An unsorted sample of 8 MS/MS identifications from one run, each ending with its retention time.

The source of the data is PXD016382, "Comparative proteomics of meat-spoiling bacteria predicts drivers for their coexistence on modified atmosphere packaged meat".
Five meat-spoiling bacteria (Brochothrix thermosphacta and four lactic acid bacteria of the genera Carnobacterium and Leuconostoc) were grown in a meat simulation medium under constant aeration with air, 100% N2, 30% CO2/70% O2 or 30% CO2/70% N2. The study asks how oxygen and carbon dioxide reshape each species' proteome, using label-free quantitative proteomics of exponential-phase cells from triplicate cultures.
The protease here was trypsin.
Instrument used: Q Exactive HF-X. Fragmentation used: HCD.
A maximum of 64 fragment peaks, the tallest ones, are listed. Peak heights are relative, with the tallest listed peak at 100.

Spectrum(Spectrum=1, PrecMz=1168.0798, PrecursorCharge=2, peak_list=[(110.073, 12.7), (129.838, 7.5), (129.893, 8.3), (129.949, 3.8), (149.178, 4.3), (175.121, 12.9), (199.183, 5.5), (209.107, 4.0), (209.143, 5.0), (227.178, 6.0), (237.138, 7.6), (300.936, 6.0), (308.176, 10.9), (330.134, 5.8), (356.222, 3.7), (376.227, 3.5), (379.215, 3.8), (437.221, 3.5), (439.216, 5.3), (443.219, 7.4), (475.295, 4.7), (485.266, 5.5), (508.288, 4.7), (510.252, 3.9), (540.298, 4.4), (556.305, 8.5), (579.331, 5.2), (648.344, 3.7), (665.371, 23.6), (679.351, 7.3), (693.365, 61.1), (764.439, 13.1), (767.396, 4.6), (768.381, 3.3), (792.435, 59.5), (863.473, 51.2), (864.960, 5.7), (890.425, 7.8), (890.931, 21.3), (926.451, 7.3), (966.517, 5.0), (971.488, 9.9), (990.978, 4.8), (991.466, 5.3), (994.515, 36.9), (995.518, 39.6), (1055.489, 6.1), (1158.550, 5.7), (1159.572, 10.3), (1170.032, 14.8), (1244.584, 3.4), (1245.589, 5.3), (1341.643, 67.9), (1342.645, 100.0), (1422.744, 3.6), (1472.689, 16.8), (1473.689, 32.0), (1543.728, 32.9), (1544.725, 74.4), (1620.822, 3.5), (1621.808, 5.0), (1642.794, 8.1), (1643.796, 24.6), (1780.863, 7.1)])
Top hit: ILEEAHVAMPSGEGFGMAGYLR 99%
Fragment assignments: 110.073 is imm. H; 175.121 is y1+; 199.183 is a2+; 209.107 is int(AH); 209.143 is int(HV-CO); 227.178 is b2+; 237.138 is int(HV); 308.176 is int(AHV); 330.134 is int(EEA); 356.222 is b3+; 379.215 is int(AHVA); 437.221 is int(EAHV); 439.216 is int(HVAM); 443.219 is int(LEEA); 485.266 is b4+; 556.305 is b5+; 579.331 is y5+; 665.371 is a6+; 693.365 is b6+; 764.439 is a7+; 767.396 is y7+; 792.435 is b7+; 863.473 is b8+; 890.425 is y17++; 966.517 is a9+; 971.488 is y9+; 994.515 is b9+; 995.518 is b9+ 13C; 1159.572 is precursor-NH3++; 1244.584 is y12+; 1341.643 is y13+; 1342.645 is y13+ 13C; 1472.689 is y14+; 1543.728 is y15+; 1642.794 is y16+
Retention time: 54.6 min

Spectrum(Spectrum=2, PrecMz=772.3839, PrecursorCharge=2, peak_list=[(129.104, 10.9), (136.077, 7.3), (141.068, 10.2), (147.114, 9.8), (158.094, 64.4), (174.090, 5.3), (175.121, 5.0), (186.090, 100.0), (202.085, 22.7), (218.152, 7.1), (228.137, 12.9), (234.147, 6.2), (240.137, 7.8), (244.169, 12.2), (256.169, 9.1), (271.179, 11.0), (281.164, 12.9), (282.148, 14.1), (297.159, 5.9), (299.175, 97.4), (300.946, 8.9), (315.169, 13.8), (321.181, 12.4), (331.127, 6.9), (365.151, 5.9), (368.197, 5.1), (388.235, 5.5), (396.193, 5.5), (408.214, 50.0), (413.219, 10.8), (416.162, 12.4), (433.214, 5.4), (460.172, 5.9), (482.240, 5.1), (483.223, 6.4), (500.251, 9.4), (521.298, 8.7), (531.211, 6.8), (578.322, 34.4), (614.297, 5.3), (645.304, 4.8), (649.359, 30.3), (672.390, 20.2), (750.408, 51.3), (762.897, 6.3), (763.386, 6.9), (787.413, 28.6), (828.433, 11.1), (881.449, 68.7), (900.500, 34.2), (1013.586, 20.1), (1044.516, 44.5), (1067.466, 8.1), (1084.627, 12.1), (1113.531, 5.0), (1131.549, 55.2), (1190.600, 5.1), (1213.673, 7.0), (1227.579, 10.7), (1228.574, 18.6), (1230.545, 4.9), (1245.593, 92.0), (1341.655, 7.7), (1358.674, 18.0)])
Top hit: NALNSYMTAGISSSK 99%
Fragment assignments: 129.104 is y1-H2O+; 136.077 is imm. Y; 147.114 is y1+; 158.094 is a2+; 174.090 is int(NS-CO); 186.090 is b2+; 202.085 is int(NS); 228.137 is int(LN); 234.147 is y2+; 271.179 is a3+; 281.164 is b3-H2O+; 282.148 is b3-NH3+; 297.159 is int(LNS-H2O); 299.175 is b3+; 315.169 is int(LNS); 321.181 is y3+; 365.151 is int(NSY); 396.193 is b4-NH3+; 408.214 is y4+; 413.219 is b4+; 482.240 is b5-H2O+; 483.223 is b5-NH3+; 500.251 is b5+; 521.298 is y5+; 578.322 is y6+; 614.297 is y12-H2O++; 645.304 is b6-H2O+; 649.359 is y7+; 750.408 is y8+; 763.386 is precursor-H2O++; 881.449 is y9+; 1044.516 is y10+; 1113.531 is y11-H2O+; 1131.549 is y11+; 1227.579 is y12-H2O+; 1228.574 is y12-NH3+; 1245.593 is y12+; 1341.655 is y13-NH3+; 1358.674 is y13+
Retention time: 45.5 min

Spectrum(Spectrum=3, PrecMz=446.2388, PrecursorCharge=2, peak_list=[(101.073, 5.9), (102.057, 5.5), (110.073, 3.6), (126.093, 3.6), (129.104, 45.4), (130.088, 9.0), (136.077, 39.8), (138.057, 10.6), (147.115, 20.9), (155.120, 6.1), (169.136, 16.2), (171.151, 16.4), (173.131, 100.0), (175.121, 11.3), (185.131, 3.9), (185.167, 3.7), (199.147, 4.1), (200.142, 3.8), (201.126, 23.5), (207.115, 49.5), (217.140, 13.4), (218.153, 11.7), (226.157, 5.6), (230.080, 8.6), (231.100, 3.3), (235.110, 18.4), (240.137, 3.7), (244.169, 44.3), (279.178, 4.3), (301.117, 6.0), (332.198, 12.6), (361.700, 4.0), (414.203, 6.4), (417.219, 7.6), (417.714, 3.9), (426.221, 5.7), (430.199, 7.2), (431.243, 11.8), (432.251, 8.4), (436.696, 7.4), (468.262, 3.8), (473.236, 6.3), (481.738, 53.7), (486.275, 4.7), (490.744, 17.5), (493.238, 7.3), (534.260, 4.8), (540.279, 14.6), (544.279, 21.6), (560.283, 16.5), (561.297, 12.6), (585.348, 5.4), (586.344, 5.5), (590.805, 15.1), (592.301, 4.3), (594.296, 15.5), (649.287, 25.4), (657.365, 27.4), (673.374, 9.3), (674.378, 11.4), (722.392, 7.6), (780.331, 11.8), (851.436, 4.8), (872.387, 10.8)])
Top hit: AYIANDPK 99%
Fragment assignments: 129.104 is y1-H2O+; 130.088 is y1-NH3+; 136.077 is imm. Y; 147.115 is y1+; 207.115 is a2+; 226.157 is y2-H2O+; 235.110 is b2+; 244.169 is y2+; 301.117 is int(AND); 414.203 is int(IAND); 544.279 is y5+; 657.365 is y6+
Retention time: 27.0 min

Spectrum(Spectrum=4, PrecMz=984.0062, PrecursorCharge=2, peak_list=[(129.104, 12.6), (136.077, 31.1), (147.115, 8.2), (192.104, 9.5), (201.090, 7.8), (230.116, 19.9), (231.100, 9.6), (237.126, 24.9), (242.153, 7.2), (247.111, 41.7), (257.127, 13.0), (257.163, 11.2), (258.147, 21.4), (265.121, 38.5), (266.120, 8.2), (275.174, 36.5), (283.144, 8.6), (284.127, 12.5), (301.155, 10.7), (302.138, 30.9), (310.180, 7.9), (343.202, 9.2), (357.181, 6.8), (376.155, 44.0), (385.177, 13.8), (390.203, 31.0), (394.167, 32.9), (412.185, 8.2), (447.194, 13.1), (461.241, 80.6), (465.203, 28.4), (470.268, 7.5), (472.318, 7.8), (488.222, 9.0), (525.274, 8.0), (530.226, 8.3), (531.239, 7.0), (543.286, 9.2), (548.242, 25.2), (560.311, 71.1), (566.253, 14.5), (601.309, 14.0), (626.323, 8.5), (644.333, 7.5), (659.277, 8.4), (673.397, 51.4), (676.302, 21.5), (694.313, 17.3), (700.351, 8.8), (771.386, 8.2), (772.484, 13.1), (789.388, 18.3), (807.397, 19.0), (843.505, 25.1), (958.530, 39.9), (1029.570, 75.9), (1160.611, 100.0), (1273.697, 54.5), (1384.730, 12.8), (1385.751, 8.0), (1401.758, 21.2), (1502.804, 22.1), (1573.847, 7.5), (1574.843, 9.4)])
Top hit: YTEATQLMADAVIVADQK 99%
Fragment assignments: 129.104 is y1-H2O+; 136.077 is imm. Y; 147.115 is y1+; 201.090 is int(EA); 230.116 is int(TQ); 231.100 is int(TE); 237.126 is a2+; 242.153 is int(QL); 247.111 is b2-H2O+; 257.163 is y2-H2O+; 258.147 is y2-NH3+; 265.121 is b2+; 275.174 is y2+; 283.144 is int(ATQ-H2O); 284.127 is int(TEA-H2O); 301.155 is int(ATQ); 302.138 is int(TEA); 343.202 is int(TQL); 357.181 is int(ADAV); 376.155 is b3-H2O+; 390.203 is y3+; 394.167 is b3+; 447.194 is b4-H2O+; 461.241 is y4+; 465.203 is b4+; 543.286 is y5-NH3+; 548.242 is b5-H2O+; 560.311 is y5+; 566.253 is b5+; 673.397 is y6+; 676.302 is b6-H2O+; 694.313 is b6+; 789.388 is b7-H2O+; 807.397 is b7+; 843.505 is y8+; 958.530 is y9+; 1029.570 is y10+; 1160.611 is y11+; 1273.697 is y12+; 1384.730 is y13-NH3+; 1401.758 is y13+; 1502.804 is y14+; 1573.847 is y15+; 1574.843 is y15+ 13C
Retention time: 59.0 min

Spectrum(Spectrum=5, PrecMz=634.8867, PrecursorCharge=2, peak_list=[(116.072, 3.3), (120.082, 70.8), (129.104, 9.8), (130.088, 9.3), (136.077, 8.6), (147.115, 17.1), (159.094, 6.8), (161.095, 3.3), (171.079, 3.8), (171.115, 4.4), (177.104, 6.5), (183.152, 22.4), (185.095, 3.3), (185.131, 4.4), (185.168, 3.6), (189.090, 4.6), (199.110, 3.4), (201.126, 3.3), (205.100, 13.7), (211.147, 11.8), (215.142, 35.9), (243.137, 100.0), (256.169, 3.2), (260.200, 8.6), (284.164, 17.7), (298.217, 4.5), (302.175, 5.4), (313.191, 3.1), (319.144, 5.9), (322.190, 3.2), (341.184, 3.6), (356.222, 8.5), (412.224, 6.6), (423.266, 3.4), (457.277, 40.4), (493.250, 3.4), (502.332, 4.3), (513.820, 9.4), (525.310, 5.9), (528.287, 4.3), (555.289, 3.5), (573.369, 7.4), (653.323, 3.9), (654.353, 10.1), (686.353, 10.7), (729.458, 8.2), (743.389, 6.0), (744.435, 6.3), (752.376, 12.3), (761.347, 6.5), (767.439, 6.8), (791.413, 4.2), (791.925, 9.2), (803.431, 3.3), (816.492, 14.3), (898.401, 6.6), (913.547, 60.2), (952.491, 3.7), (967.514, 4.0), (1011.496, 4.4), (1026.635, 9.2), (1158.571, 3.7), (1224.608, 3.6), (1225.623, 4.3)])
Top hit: LELPSGVAIEIK 99%
Fragment assignments: 129.104 is y1-H2O+; 130.088 is y1-NH3+; 147.115 is y1+; 171.115 is int(VA); 183.152 is int(LP-CO); 185.095 is int(PS); 185.131 is int(AI); 211.147 is int(LP); 215.142 is a2+; 243.137 is b2+; 260.200 is y2+; 341.184 is int(PSGV); 356.222 is b3+; 412.224 is int(PSGVA); 457.277 is y9++; 502.332 is y4+; 513.820 is y10++; 525.310 is int(PSGVAI); 573.369 is y5+; 729.458 is y7+; 767.439 is b8+; 816.492 is y8+; 913.547 is y9+; 1026.635 is y10+
Retention time: 55.7 min

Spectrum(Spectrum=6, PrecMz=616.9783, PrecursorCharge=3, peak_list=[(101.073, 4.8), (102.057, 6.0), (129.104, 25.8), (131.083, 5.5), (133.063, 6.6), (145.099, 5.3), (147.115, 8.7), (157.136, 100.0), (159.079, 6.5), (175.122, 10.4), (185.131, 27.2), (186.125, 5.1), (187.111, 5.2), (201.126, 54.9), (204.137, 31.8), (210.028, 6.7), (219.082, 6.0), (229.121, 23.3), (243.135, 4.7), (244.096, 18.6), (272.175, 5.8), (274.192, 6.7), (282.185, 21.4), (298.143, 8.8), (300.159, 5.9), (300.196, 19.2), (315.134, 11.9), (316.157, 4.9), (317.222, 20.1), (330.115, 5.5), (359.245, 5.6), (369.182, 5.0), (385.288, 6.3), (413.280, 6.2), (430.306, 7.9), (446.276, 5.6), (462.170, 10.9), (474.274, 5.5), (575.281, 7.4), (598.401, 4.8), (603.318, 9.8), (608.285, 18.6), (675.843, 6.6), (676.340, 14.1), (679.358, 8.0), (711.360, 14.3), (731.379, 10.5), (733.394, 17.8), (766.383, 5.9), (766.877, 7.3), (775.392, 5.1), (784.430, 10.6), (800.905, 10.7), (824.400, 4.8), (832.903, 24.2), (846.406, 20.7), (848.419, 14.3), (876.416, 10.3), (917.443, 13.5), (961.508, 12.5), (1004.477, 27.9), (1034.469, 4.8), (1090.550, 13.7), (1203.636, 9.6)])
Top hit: AIDQAM[Oxidation]IELDGTENKGK 99%
Fragment assignments: 101.073 is imm. Q; 102.057 is imm. E; 129.104 is y1-H2O+; 147.115 is y1+; 157.136 is a2+; 185.131 is b2+; 186.125 is y2-H2O+; 187.111 is y2-NH3+; 204.137 is y2+; 300.159 is b3+; 315.134 is int(DQA); 446.276 is y4+; 462.170 is int(DQAM[Oxidation]); 675.843 is y12++; 679.358 is y13-CH4SO++; 711.360 is y13++; 733.394 is y7+; 766.383 is y14-H2O++; 766.877 is y14-NH3++; 775.392 is y14++; 800.905 is y15-CH4SO++; 832.903 is y15++; 848.419 is y8+; 961.508 is y9+; 1090.550 is y10+; 1203.636 is y11+
Retention time: 38.1 min

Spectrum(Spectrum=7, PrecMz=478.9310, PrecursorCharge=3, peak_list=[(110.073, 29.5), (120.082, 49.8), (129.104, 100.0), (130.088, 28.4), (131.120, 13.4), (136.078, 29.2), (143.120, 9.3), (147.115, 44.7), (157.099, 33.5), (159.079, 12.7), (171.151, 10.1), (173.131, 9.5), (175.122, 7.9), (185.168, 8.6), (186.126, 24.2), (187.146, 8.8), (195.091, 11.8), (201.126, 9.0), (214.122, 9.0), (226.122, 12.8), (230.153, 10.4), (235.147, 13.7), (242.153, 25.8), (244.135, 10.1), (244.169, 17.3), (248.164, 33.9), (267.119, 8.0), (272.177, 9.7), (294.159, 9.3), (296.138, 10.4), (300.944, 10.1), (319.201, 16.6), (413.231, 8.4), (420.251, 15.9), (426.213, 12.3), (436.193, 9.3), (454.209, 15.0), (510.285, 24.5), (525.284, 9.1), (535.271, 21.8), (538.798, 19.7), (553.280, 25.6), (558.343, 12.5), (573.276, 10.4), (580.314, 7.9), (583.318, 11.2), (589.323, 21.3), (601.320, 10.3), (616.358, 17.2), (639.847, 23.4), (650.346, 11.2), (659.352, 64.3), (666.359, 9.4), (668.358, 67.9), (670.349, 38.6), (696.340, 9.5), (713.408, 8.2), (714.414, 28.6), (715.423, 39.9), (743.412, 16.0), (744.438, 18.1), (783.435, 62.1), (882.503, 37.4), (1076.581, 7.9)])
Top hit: VGTTGHVLSYTATK 99%
Fragment assignments: 110.073 is imm. H; 129.104 is a2+; 130.088 is y1-NH3+; 136.078 is imm. Y; 147.115 is y1+; 157.099 is b2+; 159.079 is int(GT); 173.131 is int(LS-CO); 195.091 is int(GH); 201.126 is int(LS); 230.153 is a3+; 248.164 is y2+; 294.159 is int(GHV); 296.138 is int(TGH); 319.201 is y3+; 420.251 is y4+; 510.285 is y9++; 525.284 is a6+; 535.271 is b6-H2O+; 538.798 is y10++; 553.280 is b6+; 580.314 is y11-H2O++; 583.318 is y5+; 589.323 is y11++; 639.847 is y12++; 659.352 is y13-H2O++; 668.358 is y13++; 670.349 is y6+; 783.435 is y7+; 882.503 is y8+; 1076.581 is y10+
Retention time: 33.6 min

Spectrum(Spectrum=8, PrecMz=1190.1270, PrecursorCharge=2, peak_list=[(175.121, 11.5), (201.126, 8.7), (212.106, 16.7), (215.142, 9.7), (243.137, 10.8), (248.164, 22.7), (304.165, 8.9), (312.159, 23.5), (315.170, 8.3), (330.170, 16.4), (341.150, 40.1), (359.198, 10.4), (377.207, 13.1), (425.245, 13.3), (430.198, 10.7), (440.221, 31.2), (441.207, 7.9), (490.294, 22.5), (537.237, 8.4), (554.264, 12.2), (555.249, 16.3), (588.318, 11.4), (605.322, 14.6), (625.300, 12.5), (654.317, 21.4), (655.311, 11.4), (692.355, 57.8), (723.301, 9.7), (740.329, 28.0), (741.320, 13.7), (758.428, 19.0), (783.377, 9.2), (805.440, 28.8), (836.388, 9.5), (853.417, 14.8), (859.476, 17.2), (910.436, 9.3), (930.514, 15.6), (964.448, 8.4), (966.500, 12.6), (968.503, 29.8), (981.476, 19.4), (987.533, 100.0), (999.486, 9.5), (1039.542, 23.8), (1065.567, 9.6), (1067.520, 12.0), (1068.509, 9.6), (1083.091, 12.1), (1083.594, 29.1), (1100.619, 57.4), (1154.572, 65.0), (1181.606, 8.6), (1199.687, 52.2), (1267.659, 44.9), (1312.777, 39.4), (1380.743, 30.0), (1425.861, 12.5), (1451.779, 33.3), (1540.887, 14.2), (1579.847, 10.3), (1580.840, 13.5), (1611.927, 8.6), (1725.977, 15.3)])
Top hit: ELSLNDQQALIDAYISDLETK 90%
Fragment assignments: 201.126 is int(LS); 215.142 is a2+; 243.137 is b2+; 248.164 is y2+; 312.159 is b3-H2O+; 315.170 is int(SLN); 330.170 is b3+; 359.198 is y3-H2O+; 377.207 is y3+; 425.245 is b4-H2O+; 430.198 is int(SLND); 490.294 is y4+; 605.322 is y5+; 654.317 is b6-H2O+; 692.355 is y6+; 805.440 is y7+; 910.436 is b8-H2O+; 968.503 is y8+; 981.476 is b9-H2O+; 999.486 is b9+; 1039.542 is y9+; 1154.572 is y10+; 1181.606 is precursor-NH3++; 1267.659 is y11+; 1380.743 is y12+; 1451.779 is y13+; 1579.847 is y14+; 1580.840 is y14+ 13C
Apparently also in the isolation window: DVPNEVNADIIVIGATGLNAVER, 2+, precursor 1190.15. Ions: 175.121 is y1+; 304.165 is y2+; 555.249 is b5+; 588.318 is y5+; 758.428 is y7+; 859.476 is y8+; 930.514 is y9+; 987.533 is y10+; 1067.520 is b10+; 1100.619 is y11+; 1199.687 is y12+; 1312.777 is y13+; 1425.861 is y14+; 1540.887 is y15+; 1611.927 is y16+; 1725.977 is y17+
Retention time: 65.0 min